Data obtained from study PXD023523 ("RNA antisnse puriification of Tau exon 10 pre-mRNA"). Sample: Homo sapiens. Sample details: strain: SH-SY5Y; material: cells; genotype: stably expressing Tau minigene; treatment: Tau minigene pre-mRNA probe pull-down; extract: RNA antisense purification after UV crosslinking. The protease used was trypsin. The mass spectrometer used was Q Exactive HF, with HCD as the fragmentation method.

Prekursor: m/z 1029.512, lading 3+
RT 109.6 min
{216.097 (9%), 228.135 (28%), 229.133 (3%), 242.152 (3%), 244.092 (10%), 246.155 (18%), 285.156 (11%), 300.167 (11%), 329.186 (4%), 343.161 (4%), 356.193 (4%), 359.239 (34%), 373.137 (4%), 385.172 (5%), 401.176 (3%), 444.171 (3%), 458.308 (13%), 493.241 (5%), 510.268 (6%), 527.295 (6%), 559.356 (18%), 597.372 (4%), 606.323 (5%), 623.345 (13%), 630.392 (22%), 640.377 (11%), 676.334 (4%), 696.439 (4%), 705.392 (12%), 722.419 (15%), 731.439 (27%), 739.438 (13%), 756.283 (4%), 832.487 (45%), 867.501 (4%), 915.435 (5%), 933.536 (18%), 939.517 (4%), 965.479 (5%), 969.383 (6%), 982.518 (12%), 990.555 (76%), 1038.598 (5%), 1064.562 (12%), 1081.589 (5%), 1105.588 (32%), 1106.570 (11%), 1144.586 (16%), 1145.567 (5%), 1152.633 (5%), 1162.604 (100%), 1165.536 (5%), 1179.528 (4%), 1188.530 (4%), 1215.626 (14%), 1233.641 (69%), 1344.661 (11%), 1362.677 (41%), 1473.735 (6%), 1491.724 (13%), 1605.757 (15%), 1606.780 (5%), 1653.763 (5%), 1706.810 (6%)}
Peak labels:
int. NT: 216.097
b2: 228.135
int. QD: 244.092
y2: 246.155
b3: 285.156
int. GAK[+43.0058]: 300.167
int. VQD: 343.161
b4: 356.193
y3: 359.239
int. NEE: 373.137
int. ANNT: 401.176
int. NEEA: 444.171
y4: 458.308
b5-NH3: 510.268
b5: 527.295
y5: 559.356
b6-NH3: 623.345
y6: 630.392
b6: 640.377
b7-NH3: 722.419
y7: 731.439
b7: 739.438
y8: 832.487
b8: 867.501
y9: 933.536
b9: 982.518
y10: 990.555
b10-NH3: 1064.562
b10: 1081.589
y11: 1105.588
y12-H2O: 1144.586
y12-NH3: 1145.567
b11: 1152.633
y12: 1162.604
y23-H2O++: 1165.536
y13-H2O: 1215.626
y13: 1233.641
y14-H2O: 1344.661
y14: 1362.677
y15: 1491.724
y16: 1605.757
y17: 1706.810
Peptide call: NIGAK[+43.0058]LVQDVANNTNEEAGDGTTTATVLAR (confidence 0.90)
Mods: carbamylation on K5
Cleavages seen: 26 of 29
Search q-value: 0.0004
Species: Homo sapiens
Precursor neutral mass: 3085.514 Da
Residues the ladder does not order: N1-I2, A29-R30